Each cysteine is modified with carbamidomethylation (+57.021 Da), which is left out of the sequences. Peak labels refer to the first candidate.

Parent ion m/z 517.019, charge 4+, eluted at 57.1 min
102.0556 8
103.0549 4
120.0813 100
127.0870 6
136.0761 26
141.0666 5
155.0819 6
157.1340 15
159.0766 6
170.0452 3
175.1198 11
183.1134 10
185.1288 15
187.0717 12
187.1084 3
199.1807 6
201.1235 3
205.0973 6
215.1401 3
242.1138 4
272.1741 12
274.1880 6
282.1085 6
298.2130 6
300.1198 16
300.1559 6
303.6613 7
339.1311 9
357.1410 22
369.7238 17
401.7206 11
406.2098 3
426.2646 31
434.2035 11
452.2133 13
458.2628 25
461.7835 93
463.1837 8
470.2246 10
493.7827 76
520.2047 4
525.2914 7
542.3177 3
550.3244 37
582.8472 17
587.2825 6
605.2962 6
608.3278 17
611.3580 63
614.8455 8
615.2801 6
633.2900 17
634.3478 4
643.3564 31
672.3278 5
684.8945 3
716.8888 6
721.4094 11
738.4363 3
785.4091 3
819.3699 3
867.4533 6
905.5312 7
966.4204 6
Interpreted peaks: y1+ +R = 175.1198, y2+ +P = 272.1741, y4+ +NR = 542.3177, y6++ +LM[+15.9949] = 401.7206, y7++ +L = 458.2628, y8++ +A = 493.7827, y9++ +I = 550.3244, y10++ +E = 614.8455, y11++ +G = 643.3564, y12++ +F = 716.8888, b5+ = 470.2246, b6+ +Y = 633.2900, b9+ +FGE = 966.4204, y4-NH3+ = 525.2914, y5-NH3+ = 672.3278, y6-CH4SO+ = 738.4363, y6-NH3+ = 785.4091, y6-CH4SO++ = 369.7238, y7-CH4SO++ = 426.2646, y8-CH4SO++ = 461.7835, y10-CH4SO++ = 582.8472, y11-CH4SO++ = 611.3580, y11-H2O++ = 634.3478, y12-CH4SO++ = 684.8945, b5-H2O+ = 452.2133, b6-H2O+ = 615.2801, b8-H2O+ = 819.3699, a6+ = 605.2962, int(GP-CO) = 127.0870, int(GP) = 155.0819, int(IA-CO) = 157.1340, int(GE-CO) = 159.0766, int(IA) = 185.1288, int(GE) = 187.0717, int(FG) = 205.0973, int(GPS) = 242.1138, int(PSD-H2O) = 282.1085, int(IAL) = 298.2130, int(PSD) = 300.1198, int(GEI) = 300.1559, int(GPSD) = 357.1410, int(PSDY) = 463.1837, imm(E) = 102.0556, imm(F) = 120.0813, imm(Y) = 136.0761
Peptide call: LGPSDYFGEIALLM[+15.9949]NRPR
Assignment confidence: 99%
Modified residues: oxidation on M14 | Chemical formula: C92H145N25O27S | Share of listed intensity explained: 86% | Bond coverage: 11 of 17 | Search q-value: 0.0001 | Observed mass: 2064.047 Da | Order taken from the database: L1-D5, L13-M14, N15-R16

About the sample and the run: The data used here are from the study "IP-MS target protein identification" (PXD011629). Experimental condition: material: SDS-PAGE gel band of immunoprecipitate; treatment: immunoprecipitation with monoclonal antibody; extract: antibody pull-down, in-gel digest. Proteolytic enzyme: trypsin. Peptide fragmentation: HCD.